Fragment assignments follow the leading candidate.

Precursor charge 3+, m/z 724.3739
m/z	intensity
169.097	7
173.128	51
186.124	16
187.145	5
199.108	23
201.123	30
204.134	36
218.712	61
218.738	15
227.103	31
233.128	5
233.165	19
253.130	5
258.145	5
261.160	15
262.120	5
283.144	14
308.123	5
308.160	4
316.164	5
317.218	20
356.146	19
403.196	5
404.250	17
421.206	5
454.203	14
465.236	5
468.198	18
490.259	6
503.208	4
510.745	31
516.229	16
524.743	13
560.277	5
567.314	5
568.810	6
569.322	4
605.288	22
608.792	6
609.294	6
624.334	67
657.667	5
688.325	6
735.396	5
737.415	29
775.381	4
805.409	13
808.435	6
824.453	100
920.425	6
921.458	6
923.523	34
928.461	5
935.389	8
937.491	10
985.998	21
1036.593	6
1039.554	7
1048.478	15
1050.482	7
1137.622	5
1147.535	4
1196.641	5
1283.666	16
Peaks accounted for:
- y2 +GK, 204.134
- y3 +I, 317.218
- y4 +S, 404.250
- y5 +Y, 567.314
- y6 +G, 624.334
- y7 +L, 737.415
- y8 +S, 824.453
- y9 +V, 923.523
- y10 +L, 1036.593
- y11 +C[Carbamidomethyl], 1196.641
- y12 +S, 1283.666
- y14++ +FK[Carbamidomethyl], 808.435
- y17++ +PEE, 985.998
- y17+++, 657.667
- b2 +LS, 201.123
- y2-H2O, 186.124
- y16-H2O++, 928.461
- a2, 173.128
- internal PE-CO, 199.108
- internal PE, 227.103
- internal SLG, 258.145
- internal GYS, 308.123
- internal PEE, 356.146
- internal SLGY, 421.206
- internal PEEFK[Carbamidomethyl], 688.325
Best match: LSPEEFK[Carbamidomethyl]SC[Carbamidomethyl]LVSLGYSIGK, moderate

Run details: Sample source (organism): Drosophila melanogaster. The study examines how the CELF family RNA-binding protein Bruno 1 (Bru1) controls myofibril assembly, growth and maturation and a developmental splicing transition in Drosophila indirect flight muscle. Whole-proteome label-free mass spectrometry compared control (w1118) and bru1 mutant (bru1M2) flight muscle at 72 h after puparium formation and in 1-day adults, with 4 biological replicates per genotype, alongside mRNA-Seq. Dissected flight muscle (30 flies per sample) processed with iST kit (trypsin); peptides separated on 25 cm C18 nanoLC column, 100 min gradient; Q Exactive HF, data-dependent top-10 acquisition, label-free. Experimental condition: material: flight muscle. The proteins underwent trypsin digestion. Acquisition details: instrument Q Exactive HF, fragmentation HCD.